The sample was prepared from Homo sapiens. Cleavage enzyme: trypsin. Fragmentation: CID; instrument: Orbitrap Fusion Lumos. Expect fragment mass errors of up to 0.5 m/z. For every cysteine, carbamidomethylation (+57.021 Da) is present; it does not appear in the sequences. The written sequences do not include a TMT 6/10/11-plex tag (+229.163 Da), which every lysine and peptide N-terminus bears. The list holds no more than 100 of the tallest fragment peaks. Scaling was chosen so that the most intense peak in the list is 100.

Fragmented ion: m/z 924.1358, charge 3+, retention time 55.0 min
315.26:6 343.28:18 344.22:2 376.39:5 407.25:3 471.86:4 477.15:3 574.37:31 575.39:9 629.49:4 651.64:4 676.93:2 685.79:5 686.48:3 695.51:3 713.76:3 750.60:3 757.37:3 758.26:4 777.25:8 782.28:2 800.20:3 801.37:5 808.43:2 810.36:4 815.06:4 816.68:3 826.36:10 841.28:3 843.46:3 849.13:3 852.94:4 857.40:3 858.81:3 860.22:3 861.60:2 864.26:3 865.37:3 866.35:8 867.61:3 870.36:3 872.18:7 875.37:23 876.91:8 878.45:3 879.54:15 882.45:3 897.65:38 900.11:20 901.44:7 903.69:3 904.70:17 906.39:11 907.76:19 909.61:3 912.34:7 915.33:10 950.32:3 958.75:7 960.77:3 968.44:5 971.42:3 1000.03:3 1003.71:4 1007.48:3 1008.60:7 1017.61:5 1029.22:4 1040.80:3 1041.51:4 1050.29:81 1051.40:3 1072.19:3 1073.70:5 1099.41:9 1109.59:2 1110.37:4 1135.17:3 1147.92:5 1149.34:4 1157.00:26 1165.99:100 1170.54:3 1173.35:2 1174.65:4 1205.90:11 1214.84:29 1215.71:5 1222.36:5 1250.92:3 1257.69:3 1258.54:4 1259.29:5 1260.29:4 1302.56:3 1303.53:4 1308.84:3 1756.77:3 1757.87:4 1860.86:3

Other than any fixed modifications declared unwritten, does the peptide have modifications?
Yes, this peptide has phosphorylation on T17.

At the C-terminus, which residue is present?
K = lysine.

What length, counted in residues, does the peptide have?
It contains 20 residues.

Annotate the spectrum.
376.39	y1 +K
574.37	y3 +PT
1007.48	y15(2+)
1072.19	y16(2+) +E
1165.99	y18(2+) +ST
1214.84	y19(2+) +P
343.28	b1 +I
757.37	b5
1302.56	b10
866.35	b14(2+)
1008.60	b16(2+) +ER
1099.41	b17(2+) +T[Phospho]
407.25	y5-H3PO4(2+)
471.86	y6-H3PO4(2+)
1170.54	y8-H3PO4
1257.69	y9-H3PO4
629.49	y9-H3PO4(2+)
750.60	y11-H3PO4(2+)
901.44	y14-H3PO4(2+)
1073.70	y17-H3PO4(2+)
1157.00	y18-H2O(2+)
1050.29	b17-H3PO4(2+)
1149.34	b19-H3PO4(2+)
315.26	a1
1205.90	y19-H2O(2+) or y19-NH3(2+)
575.39	y3 iso1

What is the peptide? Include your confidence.
IPSTENSSQEISVEERT[Phospho]PTK (confident, 98%)

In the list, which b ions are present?
b1, b5, b10, b14, b16 and b17.

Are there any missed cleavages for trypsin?
The peptide has 1, after R16.

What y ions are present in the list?
y1, y3, y15, y16, y18 and y19.

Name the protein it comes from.
Msx2-interacting protein (SPEN, Q96T58), residues 2405 to 2424.